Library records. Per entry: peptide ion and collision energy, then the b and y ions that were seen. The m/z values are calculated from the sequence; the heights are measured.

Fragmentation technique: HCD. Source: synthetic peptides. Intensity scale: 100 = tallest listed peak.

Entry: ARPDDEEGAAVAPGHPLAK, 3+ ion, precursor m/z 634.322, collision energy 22
360.214;29 [y7 2+], 395.732;18 [y8 2+], 428.287;6 [y4], 435.683;6 [b8 2+], 445.266;6 [y9 2+], 471.202;29 [b9 2+], 480.785;6 [y10 2+], 506.720;65 [b10 2+], 556.254;65 [b11 2+], 591.773;41 [b12 2+],
719.420;100 [y7], 737.339;12 [b15 2+], 790.457;47 [y8], 889.525;18 [y9], 941.396;12 [b9], 1012.433;41 [b10], 1111.501;12 [b11], 1182.539;12 [b12]

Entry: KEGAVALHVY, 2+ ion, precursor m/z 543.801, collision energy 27
182.081;3 [y1], 258.145;3 [b2], 281.150;14 [y2], 386.203;2 [b4], 403.730;100 [b8 2+], 418.208;12 [y3], 453.264;48 [b9 2+], 485.272;4 [b5], 531.293;3 [y4], 556.309;3 [b6],
602.330;6 [y5], 669.393;28 [b7], 701.398;4 [y6], 772.435;1 [y7], 806.452;27 [b8], 829.457;18 [y8], 905.520;1 [b9], 958.499;17 [y9]

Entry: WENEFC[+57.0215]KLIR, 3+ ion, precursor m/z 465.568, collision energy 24
175.119;9 [y1], 265.195;4 [y4 2+], 288.203;9 [y2], 316.129;8 [b2], 345.210;5 [y5 2+], 401.287;15 [y3], 418.744;14 [y6 2+], 483.266;9 [y7 2+], 529.382;8 [y4], 540.287;65 [y8 2+],
559.215;1 [b4], 604.808;100 [y9 2+], 689.413;9 [y5], 836.481;5 [y6], 965.524;1 [y7]

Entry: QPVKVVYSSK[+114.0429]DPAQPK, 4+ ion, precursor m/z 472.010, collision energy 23
147.113;3 [y1], 226.119;1 [b2], 244.166;24 [y2], 270.661;61 [y5 2+], 328.174;3 [y6 2+], 357.852;2 [y9 3+], 372.224;5 [y3], 412.207;10 [y10 3+], 449.243;10 [y7 2+], 492.759;21 [y8 2+],
494.777;2 [b9 2+], 520.951;5 [y13 3+], 536.275;44 [y9 2+], 540.314;100 [y5], 553.974;3 [y14 3+], 586.325;5 [y15 3+], 617.807;81 [y10 2+], 655.341;22 [y6], 667.341;5 [y11 2+], 673.359;4 [b11 2+],
757.404;1 [b13 2+], 897.479;1 [y7], 984.511;2 [y8], 1071.543;2 [y9]

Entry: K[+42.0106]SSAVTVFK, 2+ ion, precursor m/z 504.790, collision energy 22
147.113;12 [y1], 258.145;54 [b2], 294.181;23 [y2], 345.177;12 [b3], 393.250;7 [y3], 416.214;6 [b4], 494.297;22 [y4], 515.282;9 [b5], 593.366;14 [y5], 616.330;3 [b6],
664.403;16 [y6], 715.398;6 [b7], 751.435;100 [y7], 838.467;41 [y8], 862.467;3 [b8]

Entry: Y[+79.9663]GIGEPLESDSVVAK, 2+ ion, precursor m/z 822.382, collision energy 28
147.113;5 [y1], 218.150;7 [y2], 301.058;7 [b2], 317.218;6 [y3], 414.142;13 [b3], 471.164;9 [b4], 503.319;3 [y5], 522.782;15 [y10 2+], 600.207;12 [b5], 705.378;8 [y7],
810.343;2 [b7], 834.420;10 [y8], 947.504;2 [y9], 1044.557;100 [y10], 1173.600;5 [y11], 1230.621;31 [y12]

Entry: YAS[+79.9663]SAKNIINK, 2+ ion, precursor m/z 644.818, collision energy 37
147.113;35 [y1], 235.108;18 [b2], 261.156;100 [y2], 365.235;2 [y6 2+], 374.240;21 [y3], 400.753;2 [y7 2+], 402.106;3 [b3], 444.269;2 [y8 2+], 487.324;7 [y4], 601.367;19 [y5],
729.462;18 [y6], 800.499;8 [y7], 802.313;5 [b7], 887.531;11 [y8], 915.397;5 [b8]

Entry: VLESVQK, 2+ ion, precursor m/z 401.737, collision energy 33
147.113;19 [y1], 213.160;16 [b2], 374.240;30 [y3], 590.314;100 [y5], 703.398;37 [y6]